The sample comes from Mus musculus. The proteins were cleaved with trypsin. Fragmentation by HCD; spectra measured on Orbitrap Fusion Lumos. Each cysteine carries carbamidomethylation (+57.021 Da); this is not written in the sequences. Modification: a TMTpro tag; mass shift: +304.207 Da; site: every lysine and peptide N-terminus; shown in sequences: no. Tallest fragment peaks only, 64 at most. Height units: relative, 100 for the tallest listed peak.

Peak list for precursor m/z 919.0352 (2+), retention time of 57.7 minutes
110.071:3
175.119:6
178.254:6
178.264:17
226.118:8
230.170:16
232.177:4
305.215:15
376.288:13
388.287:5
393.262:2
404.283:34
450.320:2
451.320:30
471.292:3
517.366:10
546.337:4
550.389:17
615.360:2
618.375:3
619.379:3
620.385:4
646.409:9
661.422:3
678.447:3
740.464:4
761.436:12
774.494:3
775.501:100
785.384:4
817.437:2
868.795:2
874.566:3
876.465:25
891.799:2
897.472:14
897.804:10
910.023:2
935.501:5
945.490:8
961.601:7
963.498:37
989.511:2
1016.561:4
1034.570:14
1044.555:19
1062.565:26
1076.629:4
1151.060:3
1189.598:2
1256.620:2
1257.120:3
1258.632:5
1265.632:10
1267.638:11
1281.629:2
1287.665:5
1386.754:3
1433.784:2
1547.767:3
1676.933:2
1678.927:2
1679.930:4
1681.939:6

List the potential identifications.
VLEDN(deam)SVPQVK
Probability correct: 99%

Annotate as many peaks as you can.
451.320 = y1+ | 550.389 = y2+ | 678.447 = y3+ | 775.501 = y4+ | 874.566 = y5+ | 961.601 = y6+ | 1076.629 = y7+ | 1433.784 = y10+ | 404.283 = b1+ | 517.366 = b2+ | 646.409 = b3+ | 761.436 = b4+ | 876.465 = b5+ | 963.498 = b6+ | 1062.565 = b7+ | 1386.754 = b10+ | 661.422 = y3-NH3+ | 945.490 = b6-H2O+ | 1044.555 = b7-H2O+ | 376.288 = a1+ | 935.501 = a6+ | 1034.570 = a7+ | 910.023 = parent-H2O++ | 226.118 = internal-PQ | 305.215 = whole tag

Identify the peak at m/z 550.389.
m/z 550.389 is identified as y2+, representing the last 2 residues (VK), charge 1+.

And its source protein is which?
Pyruvate dehydrogenase E1 component subunit beta, mitochondrial (Pdhb, Q9D051), residues 337 to 347.

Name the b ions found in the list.
b1, b2, b3, b4, b5, b6, b7 and b10.

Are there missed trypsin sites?
Zero missed sites.